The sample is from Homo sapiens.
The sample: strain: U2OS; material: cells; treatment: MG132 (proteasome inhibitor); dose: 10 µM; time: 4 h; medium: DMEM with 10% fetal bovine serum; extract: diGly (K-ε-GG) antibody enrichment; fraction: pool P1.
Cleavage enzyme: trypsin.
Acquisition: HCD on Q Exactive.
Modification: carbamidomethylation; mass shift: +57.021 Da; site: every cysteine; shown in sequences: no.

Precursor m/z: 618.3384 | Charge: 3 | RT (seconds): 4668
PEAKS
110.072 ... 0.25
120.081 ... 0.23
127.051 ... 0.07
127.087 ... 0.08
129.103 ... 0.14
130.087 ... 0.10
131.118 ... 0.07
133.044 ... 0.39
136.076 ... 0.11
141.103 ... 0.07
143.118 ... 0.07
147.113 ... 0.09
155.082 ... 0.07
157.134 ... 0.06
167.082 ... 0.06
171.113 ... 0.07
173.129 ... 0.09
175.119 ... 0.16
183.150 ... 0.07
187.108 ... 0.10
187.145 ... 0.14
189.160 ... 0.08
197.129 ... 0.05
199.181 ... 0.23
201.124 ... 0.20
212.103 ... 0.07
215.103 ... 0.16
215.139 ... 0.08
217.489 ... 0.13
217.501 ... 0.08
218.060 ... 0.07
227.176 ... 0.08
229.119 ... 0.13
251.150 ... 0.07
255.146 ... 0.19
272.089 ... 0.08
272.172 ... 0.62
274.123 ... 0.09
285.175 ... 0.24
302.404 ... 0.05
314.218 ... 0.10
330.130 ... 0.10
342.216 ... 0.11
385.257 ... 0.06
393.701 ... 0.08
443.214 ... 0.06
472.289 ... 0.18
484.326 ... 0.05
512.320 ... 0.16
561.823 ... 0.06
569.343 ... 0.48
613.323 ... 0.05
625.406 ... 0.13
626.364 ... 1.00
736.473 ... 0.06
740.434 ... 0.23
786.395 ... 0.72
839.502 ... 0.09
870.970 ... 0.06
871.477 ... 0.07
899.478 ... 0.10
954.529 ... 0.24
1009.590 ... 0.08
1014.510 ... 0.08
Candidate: K[GG]VGILDVDLCGPSIPR
Assignment confidence: very strong, 99%
Mods: a diglycine remnant of ubiquitin on K1
Intensity explained: 74%
Bonds covered: 13 of 15
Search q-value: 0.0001
Protein match: Cytosolic Fe-S cluster assembly factor NUBP2 (NUBP2, Q9Y5Y2)
Organism: Homo sapiens
Assigned peaks:
m/z 127.087: GP-28 internal
m/z 133.044: Imm-C(cam)
m/z 143.118: GI-28 internal
m/z 155.082: GP internal
m/z 171.113: GI internal
m/z 173.129: SI-28 internal
m/z 175.119: y1
m/z 187.108: DV-28 internal
m/z 199.181: IL-28 internal
m/z 201.124: SI internal
m/z 215.103: DV internal
m/z 218.060: CG internal
m/z 227.176: IL internal
m/z 229.119: LD internal
m/z 255.146: y2-17
m/z 272.172: y2
m/z 274.123: LC internal
m/z 285.175: y5(2+)
m/z 314.218: a2
m/z 330.130: DVD internal
m/z 342.216: b2
m/z 385.257: y3
m/z 393.701: y7(2+)
m/z 443.214: LDVD internal
m/z 472.289: y4
m/z 484.326: a4
m/z 512.320: b4
m/z 569.343: y5
m/z 625.406: b5
m/z 626.364: y6
m/z 740.434: b6
m/z 786.395: y7
m/z 839.502: b7
m/z 899.478: y8
m/z 954.529: b8
m/z 1014.510: y9